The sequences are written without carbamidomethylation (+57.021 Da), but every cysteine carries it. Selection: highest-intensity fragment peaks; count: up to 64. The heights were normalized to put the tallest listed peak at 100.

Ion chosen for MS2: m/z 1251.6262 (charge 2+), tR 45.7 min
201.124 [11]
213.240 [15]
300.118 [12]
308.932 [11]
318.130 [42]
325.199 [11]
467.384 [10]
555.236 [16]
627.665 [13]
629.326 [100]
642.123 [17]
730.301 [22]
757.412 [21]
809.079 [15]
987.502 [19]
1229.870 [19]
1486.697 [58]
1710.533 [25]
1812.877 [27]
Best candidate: TTDITGTVNLPEGTDMVKPGDNVK (possible, 60%)
Fragment assignments: 629.33 is y6+, 757.41 is y7+, 1486.70 is y14+, 318.13 is b3+, 300.12 is b3-H2O+, 201.12 is int TV

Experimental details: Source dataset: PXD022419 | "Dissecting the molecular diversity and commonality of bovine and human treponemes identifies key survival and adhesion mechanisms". Sample conditions: organism: Treponema pedis; material: cell pellet. The proteins had been digested by trypsin. The mass spectrometer was Q Exactive.